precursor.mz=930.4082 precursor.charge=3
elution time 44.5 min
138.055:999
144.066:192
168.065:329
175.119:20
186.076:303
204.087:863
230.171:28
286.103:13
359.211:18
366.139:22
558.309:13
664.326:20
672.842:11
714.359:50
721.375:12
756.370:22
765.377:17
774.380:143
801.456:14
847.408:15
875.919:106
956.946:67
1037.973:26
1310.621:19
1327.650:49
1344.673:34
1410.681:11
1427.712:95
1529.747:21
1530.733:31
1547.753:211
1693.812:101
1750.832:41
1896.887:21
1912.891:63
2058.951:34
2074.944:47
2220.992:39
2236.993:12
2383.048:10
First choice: [TMT6plex]-EAQYN[Glycan:HexNAc4Hex3Fuc1]STFR [90%]
Mods: a TMT 6/10/11-plex tag on the N-terminus and an N-glycan of composition HexNAc4Hex3Fuc1 on N5
Calculated mass: 2788.2011 Da
Mass error: +0.6 ppm
Share of listed intensity explained: 89%
Backbone bonds with an ion: 4 of 8
What each peak is: [(138.055, "oxonium HexNAc fragment"), (144.066, "oxonium HexNAc fragment"), (168.065, "oxonium HexNAc-2H2O"), (175.119, "y1"), (186.076, "oxonium HexNAc-H2O"), (204.087, "oxonium HexNAc"), (230.171, "tag ion"), (359.211, "b1"), (366.139, "oxonium HexHexNAc"), (558.309, "b3"), (672.842, "Y0++"), (721.375, "b4"), (774.380, "Y1++"), (847.408, "Y1+Fuc++"), (875.919, "Y2++"), (956.946, "Y3++"), (1037.973, "Y4++"), (1344.673, "Y0"), (1547.753, "Y1"), (1693.812, "Y1+Fuc"), (1750.832, "Y2"), (1896.887, "Y2+Fuc"), (1912.891, "Y3"), (2074.944, "Y4"), (2236.993, "Y5")]

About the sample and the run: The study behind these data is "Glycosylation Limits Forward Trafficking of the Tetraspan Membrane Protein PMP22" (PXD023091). The sample originates from Homo sapiens. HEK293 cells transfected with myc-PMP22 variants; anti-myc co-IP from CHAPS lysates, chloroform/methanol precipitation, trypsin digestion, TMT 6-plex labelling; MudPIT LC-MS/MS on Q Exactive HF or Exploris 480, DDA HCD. Peptides were produced with trypsin as the protease. Ions fragmented via HCD.